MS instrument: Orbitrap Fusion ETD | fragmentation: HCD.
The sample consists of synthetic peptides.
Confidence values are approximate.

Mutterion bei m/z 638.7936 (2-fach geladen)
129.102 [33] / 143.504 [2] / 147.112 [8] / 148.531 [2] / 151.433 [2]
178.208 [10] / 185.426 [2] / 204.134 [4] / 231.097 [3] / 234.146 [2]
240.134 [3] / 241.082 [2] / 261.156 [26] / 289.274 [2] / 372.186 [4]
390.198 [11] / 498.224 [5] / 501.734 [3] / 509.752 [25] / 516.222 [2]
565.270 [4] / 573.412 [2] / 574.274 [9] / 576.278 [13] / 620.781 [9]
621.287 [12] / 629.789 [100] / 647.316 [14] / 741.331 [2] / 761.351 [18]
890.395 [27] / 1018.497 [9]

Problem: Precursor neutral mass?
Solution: In daltons, 1275.573, from (m/z − 1.00728) × 2.

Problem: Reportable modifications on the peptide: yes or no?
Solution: No, none.

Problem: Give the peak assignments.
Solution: 147.112 (y1) | 204.134 (y2) | 261.156 (y3) | 390.198 (y4) | 576.278 (y5) | 647.316 (y6) | 761.351 (y7) | 890.395 (y8) | 1018.497 (y9) | 509.752 (y9^2+) | 574.274 (y10^2+) | 516.222 (b4) | 129.102 (y1-H2O) | 372.186 (y4-H2O) | 565.270 (y10-H2O^2+) | 241.082 (b2-H2O) | 498.224 (b4-H2O) | 231.097 (a2) | 629.789 (parent-H2O^2+)

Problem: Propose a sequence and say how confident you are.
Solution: EEKENAWEGGK
Probability correct: 90%
Lower-ranked matches: none in contention

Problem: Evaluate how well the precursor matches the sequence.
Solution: Computed m/z 638.7938, giving -0.4 ppm error.

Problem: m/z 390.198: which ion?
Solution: The annotation at m/z 390.198 is y4, which stands for the last 4 residues (EGGK), charge 1+.

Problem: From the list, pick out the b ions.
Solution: b4.